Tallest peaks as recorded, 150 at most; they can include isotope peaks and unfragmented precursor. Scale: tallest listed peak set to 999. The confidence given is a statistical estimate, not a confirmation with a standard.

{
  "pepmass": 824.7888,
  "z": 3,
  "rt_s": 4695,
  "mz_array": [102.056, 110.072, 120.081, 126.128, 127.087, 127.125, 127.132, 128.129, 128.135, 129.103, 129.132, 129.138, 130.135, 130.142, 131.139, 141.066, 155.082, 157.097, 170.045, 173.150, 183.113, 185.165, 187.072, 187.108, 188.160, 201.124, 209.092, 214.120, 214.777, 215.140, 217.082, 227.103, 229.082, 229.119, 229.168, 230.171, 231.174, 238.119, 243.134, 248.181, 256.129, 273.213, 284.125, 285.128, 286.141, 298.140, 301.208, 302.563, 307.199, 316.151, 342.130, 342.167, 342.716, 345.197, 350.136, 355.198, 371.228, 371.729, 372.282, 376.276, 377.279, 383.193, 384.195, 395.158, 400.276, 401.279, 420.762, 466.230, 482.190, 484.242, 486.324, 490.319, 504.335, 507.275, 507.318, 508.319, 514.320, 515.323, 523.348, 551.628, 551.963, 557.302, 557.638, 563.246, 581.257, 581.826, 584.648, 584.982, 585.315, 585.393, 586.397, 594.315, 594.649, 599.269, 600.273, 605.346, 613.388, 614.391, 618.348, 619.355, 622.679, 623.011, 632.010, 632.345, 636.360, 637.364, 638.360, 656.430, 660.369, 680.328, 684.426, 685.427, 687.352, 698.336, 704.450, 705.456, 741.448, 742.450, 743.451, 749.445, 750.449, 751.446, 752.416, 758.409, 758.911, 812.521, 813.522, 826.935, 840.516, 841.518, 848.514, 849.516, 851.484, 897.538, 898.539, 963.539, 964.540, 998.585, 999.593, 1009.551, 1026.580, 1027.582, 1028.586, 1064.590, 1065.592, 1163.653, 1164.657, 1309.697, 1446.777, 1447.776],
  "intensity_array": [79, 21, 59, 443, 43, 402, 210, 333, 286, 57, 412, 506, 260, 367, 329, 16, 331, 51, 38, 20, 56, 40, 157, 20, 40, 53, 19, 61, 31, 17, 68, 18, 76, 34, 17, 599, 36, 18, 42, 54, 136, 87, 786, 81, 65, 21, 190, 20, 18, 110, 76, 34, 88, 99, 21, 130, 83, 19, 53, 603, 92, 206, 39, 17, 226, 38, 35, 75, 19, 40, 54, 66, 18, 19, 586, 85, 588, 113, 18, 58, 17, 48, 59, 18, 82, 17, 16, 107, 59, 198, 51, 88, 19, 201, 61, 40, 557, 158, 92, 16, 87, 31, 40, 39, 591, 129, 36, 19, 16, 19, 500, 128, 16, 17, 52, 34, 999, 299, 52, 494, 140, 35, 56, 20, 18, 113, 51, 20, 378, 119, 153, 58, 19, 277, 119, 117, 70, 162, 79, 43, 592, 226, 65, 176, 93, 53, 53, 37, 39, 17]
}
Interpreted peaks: y1 at 376.276 | y2 at 507.318 | y3 at 636.360 | y4 at 749.445 | y5 at 848.514 | y6 at 963.539 | y7 at 1064.590 | y8 at 1163.653 | y11 at 1446.777 | b1 at 301.208 | b2 at 400.276 | b3 at 514.320 | b4 at 613.388 | b5 at 684.426 | b6 at 741.448 | b7 at 840.516 | b8 at 897.538 | b9 at 1026.580 | b12 at 1309.697 | y3-H2O at 618.348 | b9-NH3 at 1009.551 | a1 at 273.213 | a2 at 372.282 | a3 at 486.324 | a4 at 585.393 | a5 at 656.430 | a7 at 812.521 | a9 at 998.585 | PG-CO internal at 127.087 | GV-CO internal at 129.103 | PG internal at 155.082 | GV internal at 157.097 | VT-H2O internal at 183.113 | GE internal at 187.072 | VT internal at 201.124 | EP-H2O internal at 209.092 | VN internal at 214.120 | IE-CO internal at 215.140 | TD internal at 217.082 | EP internal at 227.103 | EV internal at 229.119 | IE internal at 243.134 | GEP internal at 284.125 | VGE internal at 286.141 | VTD-H2O internal at 298.140 | VTD internal at 316.151 | VGEP internal at 383.193 | PGEVT internal at 484.242 | PGEVTD internal at 599.269 | imm(E) at 102.056 | intact tag at 230.171 | reporter ion at 126.128 | reporter ion at 127.125 | reporter ion at 127.132 | reporter ion at 128.129 | reporter ion at 128.135 | reporter ion at 129.132 | reporter ion at 129.138 | reporter ion at 130.135 | reporter ion at 130.142 | reporter ion at 131.139 | intact tag 13C at 231.174 | GEP internal 13C at 285.128 | y1 13C at 377.279 | VGEP internal 13C at 384.195 | b2 13C at 401.279 | y2 13C at 508.319 | b3 13C at 515.323 | a4 13C at 586.397 | PGEVTD internal 13C at 600.273 | b4 13C at 614.391 | y3-H2O 13C at 619.355 | y3 13C at 637.364 | b5 13C at 685.427 | b6 13C at 742.450 | b6 13C2 at 743.451 | y4 13C at 750.449 | y4 13C2 at 751.446 | a7 13C at 813.522 | b7 13C at 841.518 | y5 13C at 849.516 | b8 13C at 898.539 | y6 13C at 964.540 | a9 13C at 999.593 | b9 13C at 1027.582 | b9 13C2 at 1028.586 | y7 13C at 1065.592 | y8 13C at 1164.657 | y11 13C at 1447.776
Plausible peptides:
1) [TMT6plex]-AVNVAGVGEPGEVTDVIEMK[TMT6plex], probability 0.99
Modifications: a TMT 6/10/11-plex tag on the N-terminus and a TMT 6/10/11-plex tag on K20
Theoretical neutral mass: 2471.3347 Da
Cleavages seen: 17 of 19
Observed mass: 2471.345 Da
Order not shown by the fragments: P10-E12

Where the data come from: The material is from Mus musculus. Recorded for this sample: material: skeletal muscle. The proteins had been digested by trypsin. The spectra were recorded on Q Exactive HF.